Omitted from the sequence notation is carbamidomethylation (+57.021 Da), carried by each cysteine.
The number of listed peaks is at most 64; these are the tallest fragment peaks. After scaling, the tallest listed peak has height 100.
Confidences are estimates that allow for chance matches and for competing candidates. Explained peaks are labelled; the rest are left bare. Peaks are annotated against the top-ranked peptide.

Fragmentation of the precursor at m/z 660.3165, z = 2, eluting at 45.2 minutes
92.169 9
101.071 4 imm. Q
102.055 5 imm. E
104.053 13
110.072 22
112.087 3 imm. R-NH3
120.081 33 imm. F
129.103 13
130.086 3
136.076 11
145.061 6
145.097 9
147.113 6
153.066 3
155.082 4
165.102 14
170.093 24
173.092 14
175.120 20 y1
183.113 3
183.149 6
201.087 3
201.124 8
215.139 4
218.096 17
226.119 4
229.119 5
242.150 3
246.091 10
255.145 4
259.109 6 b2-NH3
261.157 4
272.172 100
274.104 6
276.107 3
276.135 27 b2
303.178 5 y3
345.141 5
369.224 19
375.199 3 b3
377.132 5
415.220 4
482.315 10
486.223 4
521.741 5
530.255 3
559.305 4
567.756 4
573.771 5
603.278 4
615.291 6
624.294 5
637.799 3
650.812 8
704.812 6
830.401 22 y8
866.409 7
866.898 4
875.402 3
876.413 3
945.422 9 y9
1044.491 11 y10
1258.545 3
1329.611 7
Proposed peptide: FQVDPVSEN[Deamidated]AGR (confidence 65%)

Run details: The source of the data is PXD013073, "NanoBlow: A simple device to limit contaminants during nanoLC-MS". The sample was obtained from Mus musculus. Recorded for this sample: material: brain tryptic digest; dose: 100 ng peptide injected. For digestion, trypsin was used. These are HCD spectra acquired on Q Exactive.